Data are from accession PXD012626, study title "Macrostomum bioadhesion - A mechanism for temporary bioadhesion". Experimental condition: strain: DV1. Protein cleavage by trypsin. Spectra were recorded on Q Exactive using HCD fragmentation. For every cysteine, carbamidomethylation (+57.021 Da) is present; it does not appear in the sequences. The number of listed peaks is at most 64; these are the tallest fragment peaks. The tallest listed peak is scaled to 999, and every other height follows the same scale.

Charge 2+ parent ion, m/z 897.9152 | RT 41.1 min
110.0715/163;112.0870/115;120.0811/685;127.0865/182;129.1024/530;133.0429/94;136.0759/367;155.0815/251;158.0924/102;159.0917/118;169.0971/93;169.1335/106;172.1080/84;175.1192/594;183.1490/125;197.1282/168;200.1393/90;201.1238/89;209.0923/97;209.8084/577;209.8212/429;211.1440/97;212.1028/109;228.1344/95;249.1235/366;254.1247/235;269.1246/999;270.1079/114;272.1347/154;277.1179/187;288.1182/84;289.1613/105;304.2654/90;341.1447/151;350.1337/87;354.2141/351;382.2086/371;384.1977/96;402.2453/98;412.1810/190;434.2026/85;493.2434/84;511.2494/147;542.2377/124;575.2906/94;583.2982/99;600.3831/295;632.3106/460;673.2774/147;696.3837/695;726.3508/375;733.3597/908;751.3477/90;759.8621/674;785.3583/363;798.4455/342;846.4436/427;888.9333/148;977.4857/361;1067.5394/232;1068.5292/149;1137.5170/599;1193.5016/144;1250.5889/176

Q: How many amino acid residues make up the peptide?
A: 17 residues.

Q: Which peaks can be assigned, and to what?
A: y1 +R at 175.12, y6 at 575.29, y7 +G at 632.31, y8 +T at 733.36, y9 +I at 846.44, y10 +M at 977.49, y11 +C at 1137.52, y12 +L at 1250.59, y15^2 +PGN at 759.86, b2 +FE at 277.12, y1-17 at 158.09, y15-17^2 at 751.35, a2 at 249.12, internal-PGN at 269.12, internal-PGNL at 382.21, internal-PGNLC at 542.24, internal-PGNLCM at 673.28, imm R-17 at 112.09, imm F at 120.08, imm C(cam) at 133.04

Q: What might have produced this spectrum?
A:
1) FEPGNLCMITGGANTGR (99%)

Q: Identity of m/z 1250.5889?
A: Assignment for m/z 1250.5889: y12, i.e. the last 12 residues (LCMITGGANTGR), charge 1+.

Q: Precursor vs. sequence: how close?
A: By calculation the m/z is 897.9167, which means an error of -1.7 ppm.

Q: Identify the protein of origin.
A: S4 RNA-binding domain-containing protein (A0A1I8J519), residues 481 to 497; the same sequence is also encoded elsewhere (other genes: 3).

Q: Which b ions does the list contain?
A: b2.